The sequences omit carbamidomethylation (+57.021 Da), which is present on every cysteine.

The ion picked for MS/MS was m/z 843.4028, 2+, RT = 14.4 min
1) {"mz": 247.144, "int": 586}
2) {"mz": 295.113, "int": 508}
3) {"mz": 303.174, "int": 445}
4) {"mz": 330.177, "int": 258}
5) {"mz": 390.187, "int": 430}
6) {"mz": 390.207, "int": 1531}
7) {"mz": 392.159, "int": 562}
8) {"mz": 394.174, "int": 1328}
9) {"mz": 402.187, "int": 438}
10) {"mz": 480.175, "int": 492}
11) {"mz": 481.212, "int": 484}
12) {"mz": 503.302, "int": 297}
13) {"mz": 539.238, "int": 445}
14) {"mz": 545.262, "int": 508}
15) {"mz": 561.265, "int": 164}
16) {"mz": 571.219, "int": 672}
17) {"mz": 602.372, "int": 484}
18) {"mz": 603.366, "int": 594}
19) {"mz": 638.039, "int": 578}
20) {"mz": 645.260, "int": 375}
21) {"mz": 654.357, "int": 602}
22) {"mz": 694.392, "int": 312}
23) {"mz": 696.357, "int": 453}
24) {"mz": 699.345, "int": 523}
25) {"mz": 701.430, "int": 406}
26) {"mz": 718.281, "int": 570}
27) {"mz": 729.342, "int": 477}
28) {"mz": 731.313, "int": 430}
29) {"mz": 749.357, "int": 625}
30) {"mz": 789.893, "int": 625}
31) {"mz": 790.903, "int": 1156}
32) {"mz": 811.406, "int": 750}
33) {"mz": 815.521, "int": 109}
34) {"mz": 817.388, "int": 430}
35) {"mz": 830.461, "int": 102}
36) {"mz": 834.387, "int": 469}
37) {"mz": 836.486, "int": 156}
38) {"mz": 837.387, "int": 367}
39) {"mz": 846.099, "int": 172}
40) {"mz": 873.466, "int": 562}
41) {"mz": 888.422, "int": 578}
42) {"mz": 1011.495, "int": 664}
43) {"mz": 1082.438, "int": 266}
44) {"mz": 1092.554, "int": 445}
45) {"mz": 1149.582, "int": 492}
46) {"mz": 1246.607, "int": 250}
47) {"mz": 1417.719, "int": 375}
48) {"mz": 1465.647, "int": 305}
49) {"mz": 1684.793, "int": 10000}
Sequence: M[Oxidation]FVSGGM[Oxidation]AGDVVLSQR, probability 0.99
Error: -0.1 ppm
Intensity explained: 23%
Cleavages seen: 9 of 15
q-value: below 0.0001
Protein's organism: Saccharomyces cerevisiae
Precursor neutral mass: 1684.791 Da
Peak identities:
303.174 → y2
390.207 → y3
503.302 → y4
602.372 → y5
701.430 → y6
873.466 → y8
696.357 → y14(2+)
295.113 → b2
394.174 → b3
481.212 → b4
811.406 → precursor-CH4SO(2+)
834.387 → precursor-H2O(2+)

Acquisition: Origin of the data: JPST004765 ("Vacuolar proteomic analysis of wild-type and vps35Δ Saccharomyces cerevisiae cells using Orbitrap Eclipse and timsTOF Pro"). The sample is from Saccharomyces cerevisiae. Sample details: strain: BY4741; material: isolated vacuoles; genotype: wild type; time: stationary phase. Enzyme used for proteolysis: trypsin.